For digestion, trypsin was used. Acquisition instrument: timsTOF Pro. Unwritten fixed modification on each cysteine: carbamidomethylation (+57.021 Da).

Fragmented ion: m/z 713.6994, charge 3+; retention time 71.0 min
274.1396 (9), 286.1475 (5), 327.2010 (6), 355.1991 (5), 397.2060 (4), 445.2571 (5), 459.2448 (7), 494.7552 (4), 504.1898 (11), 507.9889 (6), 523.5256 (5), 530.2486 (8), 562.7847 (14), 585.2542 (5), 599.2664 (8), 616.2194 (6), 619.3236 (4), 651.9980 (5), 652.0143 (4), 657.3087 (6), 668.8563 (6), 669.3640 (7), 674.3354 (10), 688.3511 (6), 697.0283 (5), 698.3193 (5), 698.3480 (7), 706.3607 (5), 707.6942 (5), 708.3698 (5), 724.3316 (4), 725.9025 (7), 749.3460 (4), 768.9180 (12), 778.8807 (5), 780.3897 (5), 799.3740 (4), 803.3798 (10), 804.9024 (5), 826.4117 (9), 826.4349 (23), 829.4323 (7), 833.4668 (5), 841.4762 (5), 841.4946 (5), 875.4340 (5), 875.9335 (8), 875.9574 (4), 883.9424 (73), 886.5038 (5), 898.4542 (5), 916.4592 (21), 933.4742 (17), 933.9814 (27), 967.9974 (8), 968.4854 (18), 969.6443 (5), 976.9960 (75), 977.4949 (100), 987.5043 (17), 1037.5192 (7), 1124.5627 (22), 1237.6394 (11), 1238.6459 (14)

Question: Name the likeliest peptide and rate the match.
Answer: SVSVDDSLVLHALETNHFR [0.99]

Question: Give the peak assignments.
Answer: y3 = 459.2448; y5 = 674.3354; y7 = 916.4592; y8 = 987.5043; y9 = 1124.5627; y9²⁺ = 562.7847; y10 = 1237.6394; y10²⁺ = 619.3236; y13²⁺ = 768.9180; y14²⁺ = 826.4349; y15²⁺ = 883.9424; y16²⁺ = 933.4742; y17²⁺ = 976.9960; b3 = 274.1396; b8 = 803.3798; b13²⁺ = 668.8563; y5-NH3 = 657.3087; y7-H2O = 898.4542; y15-NH3²⁺ = 875.4340; y17-H2O²⁺ = 967.9974; y17-NH3²⁺ = 968.4854; b4-H2O = 355.1991; b6-H2O = 585.2542; precursor-H2O³⁺ = 707.6942; b13²⁺ 13C = 669.3640; y15-NH3²⁺ 13C = 875.9335; y16²⁺ 13C = 933.9814; y17²⁺ 13C = 977.4949; y10 13C = 1238.6459

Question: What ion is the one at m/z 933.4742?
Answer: Ion y16²⁺ is the peak at m/z 933.4742: the last 16 residues (VDDSLVLHALETNHFR), charge 2+.

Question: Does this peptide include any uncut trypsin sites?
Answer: Count: 0.

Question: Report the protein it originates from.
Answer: D-alanyl-D-alanine ligase-like protein (B3G438), residues 152 to 170.

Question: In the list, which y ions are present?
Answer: y3, y5, y7, y8, y9, y10, y13, y14, y15, y16 and y17.